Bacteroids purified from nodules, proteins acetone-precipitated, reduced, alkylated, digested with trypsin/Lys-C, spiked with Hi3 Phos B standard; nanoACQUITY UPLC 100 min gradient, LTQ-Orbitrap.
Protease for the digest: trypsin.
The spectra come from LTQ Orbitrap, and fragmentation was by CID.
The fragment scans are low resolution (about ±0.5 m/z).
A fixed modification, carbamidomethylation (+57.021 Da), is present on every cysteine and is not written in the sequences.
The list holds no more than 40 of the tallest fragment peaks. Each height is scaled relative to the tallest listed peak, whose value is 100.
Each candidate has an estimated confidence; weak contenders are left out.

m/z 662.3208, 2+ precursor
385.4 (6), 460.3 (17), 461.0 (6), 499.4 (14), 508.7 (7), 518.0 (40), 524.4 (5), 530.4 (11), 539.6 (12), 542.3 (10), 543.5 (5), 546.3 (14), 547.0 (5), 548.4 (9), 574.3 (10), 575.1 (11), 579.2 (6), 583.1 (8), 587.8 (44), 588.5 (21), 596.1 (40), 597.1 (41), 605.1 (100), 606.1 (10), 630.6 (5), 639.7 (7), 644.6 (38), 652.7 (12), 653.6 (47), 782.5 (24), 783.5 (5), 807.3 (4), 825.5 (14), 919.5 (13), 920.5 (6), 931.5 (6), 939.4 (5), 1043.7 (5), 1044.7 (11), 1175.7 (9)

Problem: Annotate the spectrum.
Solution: 542.3 (y5), 825.5 (y8), 939.4 (y9), 548.4 (y10++), 605.1 (y11++), 385.4 (b3), 499.4 (b4), 782.5 (b7), 919.5 (b8), 460.3 (b8++), 518.0 (b9++), 546.3 (b10++), 597.1 (b11++), 524.4 (y5-H2O), 807.3 (y8-H2O), 579.2 (b5-NH3), 1175.7 (b11-NH3), 596.1 (b5 or y11-H2O++), 653.6 (precursor-H2O++), 543.5 (y5 isotope), 783.5 (b7 isotope), 920.5 (b8 isotope)

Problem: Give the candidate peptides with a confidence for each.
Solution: DLRNPGEHDGTI [very strong]

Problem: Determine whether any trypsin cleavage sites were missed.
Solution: Yes, 1; the enzyme did not cut after R3.

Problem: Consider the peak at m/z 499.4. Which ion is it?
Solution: The m/z 499.4 peak is b4, meaning the first 4 residues (DLRN), charge 1+.